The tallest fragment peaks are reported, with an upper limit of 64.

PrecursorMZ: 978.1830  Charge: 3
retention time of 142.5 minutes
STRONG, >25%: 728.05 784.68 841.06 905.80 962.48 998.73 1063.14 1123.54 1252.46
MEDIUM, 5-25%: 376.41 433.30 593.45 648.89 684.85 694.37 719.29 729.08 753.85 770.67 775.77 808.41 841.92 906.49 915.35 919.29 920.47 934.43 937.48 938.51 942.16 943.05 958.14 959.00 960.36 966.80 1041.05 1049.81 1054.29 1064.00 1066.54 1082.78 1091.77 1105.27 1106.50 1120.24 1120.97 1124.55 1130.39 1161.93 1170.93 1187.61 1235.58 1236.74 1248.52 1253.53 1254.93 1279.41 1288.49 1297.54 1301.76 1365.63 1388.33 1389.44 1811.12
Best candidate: (tmt)-QC(cam)IRPAEIVASLLEGEENTC(cam)GK(tmt), 0.98
Molecular formula: C118[13C]8H212N32[15N]2O41S2
Calculated mass: 2931.5200 Da
Error: +2.5 ppm
Matched intensity: 58%
Protein match: Nucleolar protein 8 (NOL8, Q76FK4)
Position in protein: 537-558
Precursor neutral mass: 2931.527 Da
Order taken from the database: C2-V9
Peak assignments: 376.41 -> y1, 433.30 -> y2, 593.45 -> y3, 694.37 -> y4, 808.41 -> y5, 937.48 -> y6, 1066.54 -> y7, 1123.54 -> y8, 1252.46 -> y9, 1365.63 -> y10, 1288.49 -> y21^2, 648.89 -> b9^2, 684.85 -> b10^2, 728.05 -> b11^2, 784.68 -> b12^2, 841.06 -> b13^2, 905.80 -> b14^2, 934.43 -> b15^2, 998.73 -> b16^2, 1063.14 -> b17^2, 1120.24 -> b18^2, 1170.93 -> b19^2, 1106.50 -> y8-NH3, 1235.58 -> y9-NH3, 1054.29 -> b17-H2O^2, 1279.41 -> b21^2 or y21-H2O^2, 1124.55 -> y8 iso1, 1253.53 -> y9 iso1

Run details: The analysed material came from Homo sapiens. The sample was digested using trypsin. Tandem mass spectra were obtained on Orbitrap Fusion Lumos by means of CID fragmentation. Low-resolution MS/MS; allow 0.5 m/z on fragment masses.